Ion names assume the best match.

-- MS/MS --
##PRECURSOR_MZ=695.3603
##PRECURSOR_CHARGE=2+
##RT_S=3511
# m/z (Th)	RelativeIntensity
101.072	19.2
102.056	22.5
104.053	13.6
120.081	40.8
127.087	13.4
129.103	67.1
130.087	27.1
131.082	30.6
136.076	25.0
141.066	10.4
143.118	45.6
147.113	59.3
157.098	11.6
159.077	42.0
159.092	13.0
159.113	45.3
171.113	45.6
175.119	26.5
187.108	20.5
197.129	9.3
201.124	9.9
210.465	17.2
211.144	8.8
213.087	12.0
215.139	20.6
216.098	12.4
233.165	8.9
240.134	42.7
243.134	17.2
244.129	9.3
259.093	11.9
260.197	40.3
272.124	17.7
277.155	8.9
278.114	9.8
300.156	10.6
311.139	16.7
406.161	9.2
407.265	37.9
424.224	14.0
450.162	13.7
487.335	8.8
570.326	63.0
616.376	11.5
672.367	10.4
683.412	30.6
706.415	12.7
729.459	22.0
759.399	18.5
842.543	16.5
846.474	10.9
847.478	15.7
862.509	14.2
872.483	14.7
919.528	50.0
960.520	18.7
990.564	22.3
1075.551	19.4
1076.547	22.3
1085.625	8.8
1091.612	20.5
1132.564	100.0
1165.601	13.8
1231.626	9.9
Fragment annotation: {"147.113": "y1", "260.197": "y2", "407.265": "y3", "570.326": "y4", "683.412": "y5", "846.474": "y6", "960.520": "y7", "1075.551": "y8", "1132.564": "y9", "1231.626": "y10", "159.077": "b2", "129.103": "y1-H2O", "130.087": "y1-NH3", "141.066": "b2-H2O", "240.134": "b3-H2O", "131.082": "a2", "157.098": "internal VG", "159.113": "internal SV-CO", "187.108": "internal SV", "244.129": "internal SVG", "272.124": "internal VGD", "277.155": "internal YI", "278.114": "internal NY", "311.139": "internal YF", "424.224": "internal IYF", "450.162": "internal GDNY", "120.081": "immonium F", "136.076": "immonium Y", "1076.547": "y8 isotope"}
Matches:
1) ASVGDNYIYFIK, probability 0.99
Modifications: none | Elemental formula: C66H96N14O19 | Calculated mass: 1388.6976 Da | Mass error: +6.1 ppm | Bond coverage: 10 of 11 | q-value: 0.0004 | Neutral mass: 1388.706 Da

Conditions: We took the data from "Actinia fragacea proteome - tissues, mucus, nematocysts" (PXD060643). Sample source (organism): Actinia fragacea. Sample details: extract: SDT buffer protein extract, trypsin digest. Proteins were digested with trypsin. Run on Q Exactive HF, fragmented with HCD.